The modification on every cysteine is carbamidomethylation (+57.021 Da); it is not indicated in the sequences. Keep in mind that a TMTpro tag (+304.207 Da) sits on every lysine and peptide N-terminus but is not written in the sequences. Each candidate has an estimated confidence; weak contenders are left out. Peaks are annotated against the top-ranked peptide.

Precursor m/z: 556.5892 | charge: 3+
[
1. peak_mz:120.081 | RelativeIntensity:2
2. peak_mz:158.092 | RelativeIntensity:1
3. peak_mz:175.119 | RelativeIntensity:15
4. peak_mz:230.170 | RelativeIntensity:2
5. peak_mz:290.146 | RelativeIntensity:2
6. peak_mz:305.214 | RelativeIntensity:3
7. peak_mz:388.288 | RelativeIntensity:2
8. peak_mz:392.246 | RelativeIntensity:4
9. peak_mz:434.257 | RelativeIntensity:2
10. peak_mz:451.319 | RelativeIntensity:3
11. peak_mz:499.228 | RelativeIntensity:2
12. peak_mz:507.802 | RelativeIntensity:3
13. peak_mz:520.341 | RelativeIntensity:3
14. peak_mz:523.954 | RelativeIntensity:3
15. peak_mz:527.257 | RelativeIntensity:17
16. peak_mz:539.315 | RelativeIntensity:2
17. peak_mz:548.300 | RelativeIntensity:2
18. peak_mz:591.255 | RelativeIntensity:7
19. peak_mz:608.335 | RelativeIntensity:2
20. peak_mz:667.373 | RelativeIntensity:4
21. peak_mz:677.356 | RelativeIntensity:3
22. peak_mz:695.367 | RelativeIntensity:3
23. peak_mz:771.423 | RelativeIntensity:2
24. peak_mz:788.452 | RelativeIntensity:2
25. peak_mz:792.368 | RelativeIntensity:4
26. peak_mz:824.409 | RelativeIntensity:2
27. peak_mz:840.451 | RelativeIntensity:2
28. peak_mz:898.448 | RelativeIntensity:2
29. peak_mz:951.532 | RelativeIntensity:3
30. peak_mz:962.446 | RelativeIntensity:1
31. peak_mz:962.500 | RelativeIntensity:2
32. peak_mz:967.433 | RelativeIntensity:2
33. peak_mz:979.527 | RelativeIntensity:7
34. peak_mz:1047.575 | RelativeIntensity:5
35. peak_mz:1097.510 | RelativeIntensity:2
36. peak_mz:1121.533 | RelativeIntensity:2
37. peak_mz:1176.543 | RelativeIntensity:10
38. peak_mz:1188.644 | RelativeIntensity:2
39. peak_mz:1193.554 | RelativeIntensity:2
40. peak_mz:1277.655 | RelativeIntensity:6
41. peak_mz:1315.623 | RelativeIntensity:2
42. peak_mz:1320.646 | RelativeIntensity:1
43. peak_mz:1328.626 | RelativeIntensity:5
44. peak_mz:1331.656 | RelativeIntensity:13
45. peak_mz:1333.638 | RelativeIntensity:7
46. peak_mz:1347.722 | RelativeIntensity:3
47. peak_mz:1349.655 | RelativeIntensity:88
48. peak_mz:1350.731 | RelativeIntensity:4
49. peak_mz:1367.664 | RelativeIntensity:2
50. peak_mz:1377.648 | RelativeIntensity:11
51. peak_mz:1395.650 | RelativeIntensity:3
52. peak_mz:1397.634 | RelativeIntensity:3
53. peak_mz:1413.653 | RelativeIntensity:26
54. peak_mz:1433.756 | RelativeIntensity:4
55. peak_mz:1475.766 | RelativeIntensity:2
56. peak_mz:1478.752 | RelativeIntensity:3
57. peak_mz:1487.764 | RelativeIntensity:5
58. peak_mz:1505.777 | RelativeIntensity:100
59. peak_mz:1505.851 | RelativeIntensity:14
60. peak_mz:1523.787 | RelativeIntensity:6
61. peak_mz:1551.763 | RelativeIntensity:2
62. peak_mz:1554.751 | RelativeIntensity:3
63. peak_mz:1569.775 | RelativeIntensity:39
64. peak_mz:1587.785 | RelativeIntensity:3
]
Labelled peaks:
527.26: y5-CH4SO
175.12: y1
591.26: y5
979.53: b6-H3PO4
392.25: b1
695.37: b4-H3PO4
305.21: whole tag
898.45: y8-CH4SO
608.34: b3-H3PO4
120.08: immonium F
290.15: y2
539.32: b2
962.45: y8
158.09: y1-NH3
Sequences that fit:
#1 SFS(+79.97)SQRPGM(+15.99)DR, probability 85%
#2 SFSS(+79.97)QRPGM(+15.99)DR, probability 5%
Modifications: phosphorylation on S3 and oxidation on M9
Formula: C59[13C]7H108N19[15N]2O25PS
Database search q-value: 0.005
Taxon: Mus musculus
Measured neutral mass: 1666.746 Da

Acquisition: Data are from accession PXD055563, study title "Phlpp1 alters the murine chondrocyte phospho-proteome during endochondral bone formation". Taxonomy: Mus musculus. Recorded for this sample: material: chondrocytes; extract: phosphopeptide enriched (Fe-NTA); fraction: 04. The digestion used trypsin. The spectra were recorded on Orbitrap Fusion Lumos.